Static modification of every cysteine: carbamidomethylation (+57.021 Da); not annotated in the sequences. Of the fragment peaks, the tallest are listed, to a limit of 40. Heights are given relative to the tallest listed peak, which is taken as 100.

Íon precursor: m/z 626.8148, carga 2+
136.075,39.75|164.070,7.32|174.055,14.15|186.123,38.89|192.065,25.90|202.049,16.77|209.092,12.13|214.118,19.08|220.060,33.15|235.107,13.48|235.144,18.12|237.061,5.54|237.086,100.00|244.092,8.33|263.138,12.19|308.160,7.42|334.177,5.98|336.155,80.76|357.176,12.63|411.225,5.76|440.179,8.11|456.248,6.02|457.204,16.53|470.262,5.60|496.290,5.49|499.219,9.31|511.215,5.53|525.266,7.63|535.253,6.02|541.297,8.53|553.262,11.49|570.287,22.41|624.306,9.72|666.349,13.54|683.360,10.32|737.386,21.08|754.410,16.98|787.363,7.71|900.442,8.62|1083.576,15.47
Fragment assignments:
* 136.075 = imm. Y
* 186.123 = a2
* 214.118 = b2
* 235.107 = internal-AY
* 235.144 = internal-YV-CO
* 237.086 = y1
* 244.092 = internal-GGE
* 263.138 = internal-YV
* 334.177 = internal-AYV
* 336.155 = y2
* 357.176 = internal-GGEI
* 440.179 = b5-NH3
* 457.204 = b5
* 499.219 = y3
* 553.262 = b6-NH3
* 570.287 = b6
* 666.349 = b7-NH3
* 737.386 = b8-NH3
* 754.410 = b8
* 900.442 = b9-NH3
Leading candidate: NVGGEIIAYVW[+31.9898] (good)
Modifications: dioxidation on W11 | Monoisotopic mass: 1251.6136 Da | Precursor mass error: +1.2 ppm | Intensity explained: 69% | Bonds covered: 6 of 10 | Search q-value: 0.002 | Measured neutral mass: 1251.615 Da | Order taken from the database: N1-V2, G3-E5, I7-A8

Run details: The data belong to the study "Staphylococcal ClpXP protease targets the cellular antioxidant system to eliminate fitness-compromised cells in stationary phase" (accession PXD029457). Derived from Staphylococcus aureus. Proteolysis was carried out with trypsin. Spectrometer: Orbitrap Fusion Lumos.